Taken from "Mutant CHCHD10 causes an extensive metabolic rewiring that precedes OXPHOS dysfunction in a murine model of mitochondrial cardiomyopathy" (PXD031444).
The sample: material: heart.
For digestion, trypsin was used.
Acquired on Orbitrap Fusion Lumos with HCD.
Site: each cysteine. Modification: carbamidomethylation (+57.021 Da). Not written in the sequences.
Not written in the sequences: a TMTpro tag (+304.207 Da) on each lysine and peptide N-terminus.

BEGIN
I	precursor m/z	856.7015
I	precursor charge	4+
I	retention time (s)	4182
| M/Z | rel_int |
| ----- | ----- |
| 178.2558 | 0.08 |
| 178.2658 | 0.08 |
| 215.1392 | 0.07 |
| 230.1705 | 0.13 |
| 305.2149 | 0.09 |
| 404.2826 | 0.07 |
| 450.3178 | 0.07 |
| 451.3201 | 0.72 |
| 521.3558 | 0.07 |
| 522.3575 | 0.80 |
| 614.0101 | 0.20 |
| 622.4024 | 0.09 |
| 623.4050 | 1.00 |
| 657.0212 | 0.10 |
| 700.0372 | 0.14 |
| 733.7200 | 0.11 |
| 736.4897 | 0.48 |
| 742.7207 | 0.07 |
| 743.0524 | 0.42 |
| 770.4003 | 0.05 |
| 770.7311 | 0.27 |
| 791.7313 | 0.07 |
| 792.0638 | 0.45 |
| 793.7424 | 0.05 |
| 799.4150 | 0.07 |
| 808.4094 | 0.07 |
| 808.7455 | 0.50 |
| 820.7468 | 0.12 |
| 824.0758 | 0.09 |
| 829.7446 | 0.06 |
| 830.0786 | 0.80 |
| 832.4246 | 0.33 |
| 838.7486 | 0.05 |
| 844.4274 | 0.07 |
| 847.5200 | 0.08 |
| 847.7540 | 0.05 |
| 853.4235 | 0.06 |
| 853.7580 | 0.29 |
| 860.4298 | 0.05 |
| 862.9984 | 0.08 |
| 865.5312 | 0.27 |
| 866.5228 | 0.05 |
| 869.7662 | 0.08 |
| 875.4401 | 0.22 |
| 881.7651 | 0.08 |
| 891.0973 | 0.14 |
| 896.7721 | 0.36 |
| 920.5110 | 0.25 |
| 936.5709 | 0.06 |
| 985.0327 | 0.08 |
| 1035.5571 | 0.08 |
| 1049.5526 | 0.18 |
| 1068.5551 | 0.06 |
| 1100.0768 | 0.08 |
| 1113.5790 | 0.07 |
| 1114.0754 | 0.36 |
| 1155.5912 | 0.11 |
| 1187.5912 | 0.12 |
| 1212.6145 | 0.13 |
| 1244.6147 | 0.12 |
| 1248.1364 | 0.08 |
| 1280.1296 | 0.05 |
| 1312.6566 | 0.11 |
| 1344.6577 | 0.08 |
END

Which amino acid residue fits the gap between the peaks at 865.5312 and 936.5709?
Measured gap 71.0397 versus residue mass 71.0371: a match to alanine (A).

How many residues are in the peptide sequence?
21 residues long.

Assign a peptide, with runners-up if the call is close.
VKEMTERLEDEEEM(ox)NAELTAK, probability 0.99

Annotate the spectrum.
215.14 is internal LT, 305.21 is tag ion, 404.28 is b1, 451.32 is y1, 522.36 is y2, 614.01 is b10+++, 623.41 is y3, 657.02 is b11+++, 700.04 is b12+++, 736.49 is y4, 743.05 is b13+++, 792.06 is b14+++, 830.08 is b15+++, 847.52 is y5-H2O, 853.76 is b16+++, 863.00 is b9++, 865.53 is y5, 896.77 is b17+++, 920.51 is b10++, 936.57 is y6, 985.03 is b11++, 1049.55 is b12++, 1114.08 is b13++, 1187.59 is b14++, 1244.61 is b15++, 1280.13 is b16++, 1344.66 is b17++

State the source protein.
Myosin-6 (Myh6, Q02566), residues 921 to 941 (other genes whose proteins hold it: 1).

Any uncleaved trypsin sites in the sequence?
Missed cleavages: 2; C-terminal to K2 and R7.